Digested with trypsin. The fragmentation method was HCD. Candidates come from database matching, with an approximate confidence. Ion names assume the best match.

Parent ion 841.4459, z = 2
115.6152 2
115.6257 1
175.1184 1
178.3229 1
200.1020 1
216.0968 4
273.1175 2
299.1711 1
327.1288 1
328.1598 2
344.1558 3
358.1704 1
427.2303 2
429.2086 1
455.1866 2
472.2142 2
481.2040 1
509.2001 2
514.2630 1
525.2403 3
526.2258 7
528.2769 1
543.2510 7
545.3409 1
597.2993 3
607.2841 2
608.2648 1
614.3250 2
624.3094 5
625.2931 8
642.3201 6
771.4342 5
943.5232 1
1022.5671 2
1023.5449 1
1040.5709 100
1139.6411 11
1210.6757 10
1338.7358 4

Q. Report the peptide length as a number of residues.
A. Length: 17 residues.

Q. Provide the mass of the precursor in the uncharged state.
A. Evaluating 2 × (m/z − 1.00728) gives 1680.877 Da.

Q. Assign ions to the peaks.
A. 175.1184 = y1; 200.1020 = int(AQ); 216.0968 = b2; 273.1175 = b3; 299.1711 = int(QAV); 327.1288 = b4-NH3; 328.1598 = int(GAQA); 344.1558 = b4; 358.1704 = int(TGAQ); 455.1866 = b5-NH3; 472.2142 = b5; 525.2403 = b6-H2O; 526.2258 = b6-NH3; 543.2510 = b6; 545.3409 = y5; 614.3250 = a7; 624.3094 = b7-H2O; 625.2931 = b7-NH3; 642.3201 = b7; 771.4342 = y7; 943.5232 = y9; 1022.5671 = y10-H2O; 1023.5449 = y10-NH3; 1040.5709 = y10; 1139.6411 = y11; 1210.6757 = y12; 1338.7358 = y13

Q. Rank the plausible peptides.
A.
1) NTGAQAVPTAPESVALR (very high)